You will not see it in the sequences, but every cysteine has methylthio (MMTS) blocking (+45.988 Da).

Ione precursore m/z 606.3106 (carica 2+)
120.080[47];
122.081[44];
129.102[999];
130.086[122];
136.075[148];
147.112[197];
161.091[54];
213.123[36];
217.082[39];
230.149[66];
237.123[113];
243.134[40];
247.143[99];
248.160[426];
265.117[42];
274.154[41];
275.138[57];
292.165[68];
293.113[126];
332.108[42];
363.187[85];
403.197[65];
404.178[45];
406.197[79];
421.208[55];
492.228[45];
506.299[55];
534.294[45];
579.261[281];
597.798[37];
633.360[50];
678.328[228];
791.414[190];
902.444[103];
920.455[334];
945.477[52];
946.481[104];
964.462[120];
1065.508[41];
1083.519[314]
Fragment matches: 147.112 is y1 +K; 248.160 is y2 +T; 363.187 is y3 +D; 492.228 is y4 +E; 579.261 is y5 +S; 678.328 is y6 +V; 791.414 is y7 +I; 920.455 is y8 +E; 1083.519 is y9 +Y; 292.165 is b2 +KY; 421.208 is b3 +E; 534.294 is b4 +I; 633.360 is b5 +V; 964.462 is b8 +SED; 1065.508 is b9 +T; 129.102 is y1-H2O; 130.086 is y1-NH3; 230.149 is y2-H2O; 902.444 is y8-H2O; 274.154 is b2-H2O; 275.138 is b2-NH3; 403.197 is b3-H2O; 404.178 is b3-NH3; 506.299 is a4; 597.798 is precursor-NH3++; 217.082 is int. SE; 243.134 is int. EI; 265.117 is int. YE-CO; 293.113 is int. YE; 332.108 is int. SED; 406.197 is int. YEI; 136.075 is Y immonium
Possible sequences:
* KYEIVSEDTK (near certain)
Chemical formula: C53H86N12O20; Precursor error: -1.2 ppm; Share of listed intensity explained: 89%; Backbone bonds with an ion: 9 of 9; Observed mass: 1210.607 Da

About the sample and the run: The sample derives from Marchantia polymorpha. The digesting enzyme was trypsin. Instrument: Orbitrap Exploris 480; fragmentation: HCD.